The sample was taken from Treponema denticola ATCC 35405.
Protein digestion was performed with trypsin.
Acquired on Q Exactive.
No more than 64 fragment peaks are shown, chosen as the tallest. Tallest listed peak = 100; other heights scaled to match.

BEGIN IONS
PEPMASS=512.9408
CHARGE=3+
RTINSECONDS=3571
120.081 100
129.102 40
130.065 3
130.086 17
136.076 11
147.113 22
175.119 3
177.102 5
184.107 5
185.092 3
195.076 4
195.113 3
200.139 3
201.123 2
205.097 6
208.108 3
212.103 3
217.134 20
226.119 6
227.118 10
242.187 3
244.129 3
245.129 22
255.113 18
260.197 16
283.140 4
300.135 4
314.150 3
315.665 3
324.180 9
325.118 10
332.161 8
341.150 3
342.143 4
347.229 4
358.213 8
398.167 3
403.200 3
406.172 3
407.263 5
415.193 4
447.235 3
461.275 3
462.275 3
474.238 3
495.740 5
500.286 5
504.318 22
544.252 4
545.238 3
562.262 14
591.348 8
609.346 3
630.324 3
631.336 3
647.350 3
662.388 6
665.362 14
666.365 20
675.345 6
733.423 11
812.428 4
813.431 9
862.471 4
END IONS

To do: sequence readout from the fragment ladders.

Precursor: m/z 512.9408; charge: 3+; neutral mass: 1535.801 Da.

y series, C-terminal end first, starting from the mass of water plus a proton (19.018):
y1 147.113: +128.095 = K
y2 260.197: +113.084 = L/I
y3 407.263: +147.066 = F
y4 504.318: +97.055 = P
y5 591.348: +87.030 = S
y6 662.388: +71.040 = A
y7 733.423: +71.035 = A
y8 862.471: +129.048 = E
End of the y ladder to MH+: 674.34 = a gap, left open

With a proton (1.007) as the starting point, the b ladder from the N-terminus reads:
b2 205.097: +204.090 = perhaps F + G (order unknown)
b 562.262: +357.165 = a gap, left open
b 675.345: +113.083 = L/I

Sequence with mass gaps: [204.090 Da][357.165 Da]LEAASPFLK. Any L could be I.

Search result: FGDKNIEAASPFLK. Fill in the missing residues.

204.090 = FG (calculated 204.090)
357.165 = DKN (calculated 357.165)
Calculated mass 1535.798 Da; observed 1535.801 Da.

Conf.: near certain
Peaks accounted for: {"120.081": "F immonium", "129.102": "y1-18", "130.086": "y1-17", "147.113": "y1", "177.102": "a2", "185.092": "int. SP", "205.097": "b2", "217.134": "int. PF-28", "242.187": "y2-18", "244.129": "int. DK", "245.129": "int. PF", "260.197": "y2", "314.150": "int. SPF-18", "332.161": "int. SPF", "358.213": "y7-18^2", "403.200": "int. ASPF", "407.263": "y3", "415.193": "int. GDKN", "504.318": "y4", "544.252": "b5-18", "545.238": "b5-17", "562.262": "b5", "591.348": "y5", "609.346": "y11^2", "647.350": "a6", "662.388": "y6", "675.345": "b6", "733.423": "y7", "862.471": "y8"}